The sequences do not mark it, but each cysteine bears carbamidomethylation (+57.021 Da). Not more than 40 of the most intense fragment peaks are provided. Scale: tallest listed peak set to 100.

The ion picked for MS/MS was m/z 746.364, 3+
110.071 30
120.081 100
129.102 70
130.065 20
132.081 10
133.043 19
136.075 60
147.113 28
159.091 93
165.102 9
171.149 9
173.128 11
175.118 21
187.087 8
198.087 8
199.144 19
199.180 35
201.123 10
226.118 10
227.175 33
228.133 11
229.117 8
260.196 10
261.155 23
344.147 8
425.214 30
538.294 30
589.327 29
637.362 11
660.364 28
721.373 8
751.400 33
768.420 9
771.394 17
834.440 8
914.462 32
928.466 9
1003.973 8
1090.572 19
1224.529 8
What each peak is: 175.118 y1 +R, 425.214 y3 +SY, 538.294 y4 +L, 637.362 y5 +V, 751.400 y6 +N, 914.462 y7 +Y, 721.373 b6, 834.440 b7 +L, 1224.529 b10 +CDD, 133.043 Imm-C(cam), 136.075 Imm-Y
Proposed sequence: KYGCLVLCDDVYNVLSYR, 0.99
Formula: C99H153N25O30S2 | Share of listed intensity explained: 28% | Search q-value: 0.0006 | Stretches of unproven order: K1-V6, C8-D10, S16-Y17

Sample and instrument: Organism of origin: Trichoplax sp. H2. The sample: material: whole animals. Enzymatic digestion was performed using trypsin. Acquisition: HCD on Q Exactive.